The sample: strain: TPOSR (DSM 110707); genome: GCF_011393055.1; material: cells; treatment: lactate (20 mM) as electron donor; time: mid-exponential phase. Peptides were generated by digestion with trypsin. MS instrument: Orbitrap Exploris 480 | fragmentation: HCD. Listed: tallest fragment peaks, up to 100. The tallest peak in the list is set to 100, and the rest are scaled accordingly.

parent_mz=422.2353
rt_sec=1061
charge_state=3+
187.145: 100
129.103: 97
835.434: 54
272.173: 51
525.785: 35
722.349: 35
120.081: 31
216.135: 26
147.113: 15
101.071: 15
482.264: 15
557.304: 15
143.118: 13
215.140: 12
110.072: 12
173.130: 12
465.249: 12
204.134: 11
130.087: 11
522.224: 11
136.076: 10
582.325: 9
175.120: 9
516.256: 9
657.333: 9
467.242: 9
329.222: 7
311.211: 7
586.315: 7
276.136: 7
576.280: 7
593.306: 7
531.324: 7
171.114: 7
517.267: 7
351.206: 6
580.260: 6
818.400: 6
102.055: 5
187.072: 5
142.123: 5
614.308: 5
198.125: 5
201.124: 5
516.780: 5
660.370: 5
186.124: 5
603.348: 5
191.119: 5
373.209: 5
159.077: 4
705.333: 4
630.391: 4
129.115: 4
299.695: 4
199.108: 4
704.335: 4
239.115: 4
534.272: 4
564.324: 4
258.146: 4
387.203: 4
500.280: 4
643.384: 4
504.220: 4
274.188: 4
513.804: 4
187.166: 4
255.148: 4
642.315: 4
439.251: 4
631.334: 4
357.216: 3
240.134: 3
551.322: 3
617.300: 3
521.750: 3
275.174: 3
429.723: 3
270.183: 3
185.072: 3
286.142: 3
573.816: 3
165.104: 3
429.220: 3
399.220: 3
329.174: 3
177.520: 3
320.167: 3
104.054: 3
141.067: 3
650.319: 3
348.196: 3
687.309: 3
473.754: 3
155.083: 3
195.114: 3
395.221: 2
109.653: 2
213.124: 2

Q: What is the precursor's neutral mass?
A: Computed: 1263.684 Da. Method: (m/z − 1.00728) × 3.

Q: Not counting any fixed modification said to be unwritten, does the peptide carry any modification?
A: No.

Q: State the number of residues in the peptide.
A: The peptide has 11 residues.

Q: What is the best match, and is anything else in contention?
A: TLSKIEQNFGK, near certain, 99%

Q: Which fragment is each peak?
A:
ion	m/z
a(2)	187.145
y(1)-H2O	129.103
y(7)	835.434
y(9)^2	525.785
y(6)	722.349
F immonium	120.081
internal SK	216.135
y(1)	147.113
Q immonium	101.071
y(8)^2	482.264
b(2)	215.140
internal LS-CO	173.130
y(4)	465.249
y(2)	204.134
y(1)-NH3	130.087
y(10)^2	582.325
internal LSK	329.222
internal LSK-H2O	311.211
y(5)-NH3	576.280
y(5)	593.306
y(9)-NH3^2	517.267
y(3)	351.206
y(7)-NH3	818.400
E immonium	102.055
internal SK-H2O	198.125
internal LS	201.124
y(9)-H2O^2	516.780
y(2)-H2O	186.124
y(6)-H2O	704.335
y(10)-NH3^2	573.816
y(8)-NH3^2	473.754

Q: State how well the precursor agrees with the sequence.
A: Since the calculated m/z is 422.2347, the error works out to +1.4 ppm.

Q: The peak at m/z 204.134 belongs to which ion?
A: m/z 204.134, ion y(2), the last 2 residues (GK), charge 1+.

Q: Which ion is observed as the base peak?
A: m/z 187.145 is identified as a(2), representing the first 2 residues (TL), charge 1+, minus CO.

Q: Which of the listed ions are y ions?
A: y1, y2, y3, y4, y5, y6, y7, y8, y9 and y10.